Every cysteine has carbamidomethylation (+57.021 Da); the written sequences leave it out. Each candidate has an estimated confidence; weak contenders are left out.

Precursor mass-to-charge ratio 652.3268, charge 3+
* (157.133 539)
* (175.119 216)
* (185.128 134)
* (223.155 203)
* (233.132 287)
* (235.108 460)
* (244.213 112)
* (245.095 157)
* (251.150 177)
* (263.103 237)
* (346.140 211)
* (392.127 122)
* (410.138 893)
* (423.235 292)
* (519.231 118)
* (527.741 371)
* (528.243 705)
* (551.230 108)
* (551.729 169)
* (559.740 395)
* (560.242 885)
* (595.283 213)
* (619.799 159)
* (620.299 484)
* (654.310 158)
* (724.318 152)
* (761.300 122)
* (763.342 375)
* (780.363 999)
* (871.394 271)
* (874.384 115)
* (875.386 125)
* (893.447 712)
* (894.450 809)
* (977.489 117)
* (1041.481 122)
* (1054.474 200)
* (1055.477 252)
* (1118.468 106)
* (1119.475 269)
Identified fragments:
175.119,y1
595.283,y4
871.394,y6
251.150,b2
223.155,a2
Possible peptides:
1) HLIQSYVDKFEYEQR (90%)
Molecular formula: C89H131N23O27; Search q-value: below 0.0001; Source protein: VASt domain-containing protein (EHI_024350, C4M0I0); Protein positions: 543-557; Species: Entamoeba histolytica; Neutral mass: 1953.959 Da; Order taken from the database: H1-L2, I3-K9, F10-E11, Y12-Q14
Further peaks fit a co-eluting peptide: DFM(ox)IQGGDFTR [z=2] - b2 263.103, b3 410.138, y3 423.235, y7 780.363, y8 893.447

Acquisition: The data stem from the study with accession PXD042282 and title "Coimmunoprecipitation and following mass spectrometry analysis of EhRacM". This sample is of Entamoeba histolytica HM-1:IMSS origin. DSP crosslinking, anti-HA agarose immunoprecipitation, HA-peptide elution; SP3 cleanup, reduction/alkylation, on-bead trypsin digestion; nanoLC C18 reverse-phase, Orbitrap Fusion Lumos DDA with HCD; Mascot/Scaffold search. Protein cleavage by trypsin. MS/MS acquired on Orbitrap Fusion Lumos.